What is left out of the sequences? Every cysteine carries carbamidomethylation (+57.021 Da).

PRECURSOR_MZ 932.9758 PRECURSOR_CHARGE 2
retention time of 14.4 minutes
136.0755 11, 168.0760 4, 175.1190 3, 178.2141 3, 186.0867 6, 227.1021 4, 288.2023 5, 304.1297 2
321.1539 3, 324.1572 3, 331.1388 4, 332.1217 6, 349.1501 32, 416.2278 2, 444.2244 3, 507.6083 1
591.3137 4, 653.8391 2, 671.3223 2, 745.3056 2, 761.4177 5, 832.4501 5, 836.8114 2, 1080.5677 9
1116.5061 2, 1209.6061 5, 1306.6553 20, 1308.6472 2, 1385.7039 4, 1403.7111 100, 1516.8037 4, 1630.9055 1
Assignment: QGYLPPEFTAGLSSELR
Match probability: 0.99
Runners-up: none found
PTMs: none
Theoretical neutral mass: 1863.9367 Da
Mass error: +0.2 ppm
Intensity explained: 93%
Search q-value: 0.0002
Observed mass: 1863.937 Da
Order not fixed by the main ion series: Q1-G2, F8-T9, G11-L12, S13-E15
Peaks accounted for:
y1 175.1190
y2 288.2023
y5 591.3137
y7 761.4177
y8 832.4501
y10 1080.5677
y11 1209.6061
y12 1306.6553
y12^2 653.8391
y13 1403.7111
y14 1516.8037
b2 186.0867
b3 349.1501
y13-18 1385.7039
b2-18 168.0760
b3-18 331.1388
b3-17 332.1217
b4-18 444.2244
a3 321.1539
int PE 227.1021
int PPE 324.1572
imm Y 136.0755

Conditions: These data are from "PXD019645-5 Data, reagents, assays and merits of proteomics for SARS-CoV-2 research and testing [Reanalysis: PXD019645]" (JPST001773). Enzyme used for proteolysis: trypsin. The experiment used Orbitrap Fusion Lumos as its mass spectrometer.